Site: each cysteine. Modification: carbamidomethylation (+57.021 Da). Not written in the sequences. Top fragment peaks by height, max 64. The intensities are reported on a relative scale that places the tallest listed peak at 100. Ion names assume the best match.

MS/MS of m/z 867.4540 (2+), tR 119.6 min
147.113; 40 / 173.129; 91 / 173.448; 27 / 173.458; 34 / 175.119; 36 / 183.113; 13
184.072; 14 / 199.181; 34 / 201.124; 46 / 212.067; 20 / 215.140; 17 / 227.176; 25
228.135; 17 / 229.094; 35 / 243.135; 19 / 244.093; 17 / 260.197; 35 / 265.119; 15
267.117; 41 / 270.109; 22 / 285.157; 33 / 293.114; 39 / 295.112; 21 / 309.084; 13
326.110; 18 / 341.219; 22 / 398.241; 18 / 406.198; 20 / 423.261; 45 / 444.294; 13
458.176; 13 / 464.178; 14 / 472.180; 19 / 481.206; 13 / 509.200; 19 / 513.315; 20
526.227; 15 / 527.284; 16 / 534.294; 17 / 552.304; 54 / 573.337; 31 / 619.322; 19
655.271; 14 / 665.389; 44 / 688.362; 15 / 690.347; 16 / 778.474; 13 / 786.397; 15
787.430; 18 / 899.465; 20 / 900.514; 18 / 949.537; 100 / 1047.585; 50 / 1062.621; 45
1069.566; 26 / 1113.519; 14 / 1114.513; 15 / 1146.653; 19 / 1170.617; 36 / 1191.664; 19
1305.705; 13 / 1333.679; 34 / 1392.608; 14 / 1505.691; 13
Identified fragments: 147.113 y1, 173.129 a2, 183.113 b2-H2O, 201.124 b2, 260.197 y2, 285.157 int. IGN, 341.219 int. NII, 398.241 int. IGNI, 406.198 int. IEY, 423.261 y3, 472.180 int. NNNE, 526.227 b5-NH3, 534.294 y4-H2O, 552.304 y4, 655.271 b6-NH3, 665.389 y5, 778.474 y6, 949.537 y8, 1062.621 y9, 1191.664 y10, 1305.705 y11
Leading candidate: SLNNNEIGNIIEYLK - 99%
Chemical formula: C76H124N20O26
Intensity explained: 43%
Protein match: Divergent AAA domain protein (HMPREF0397_1931, D5RFE6)
Order taken from the database: S1-L2, G8-N9

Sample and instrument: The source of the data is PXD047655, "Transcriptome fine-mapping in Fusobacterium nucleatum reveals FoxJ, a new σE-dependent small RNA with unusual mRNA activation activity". Biological source: Fusobacterium nucleatum subsp. nucleatum ATCC 23726. Conditions of this sample: strain: ATCC 23726; material: cells; genome: NZ_CP028109.1. Proteins were subjected to digestion with trypsin. The instrument in this experiment was Orbitrap Fusion; ions were fragmented by HCD.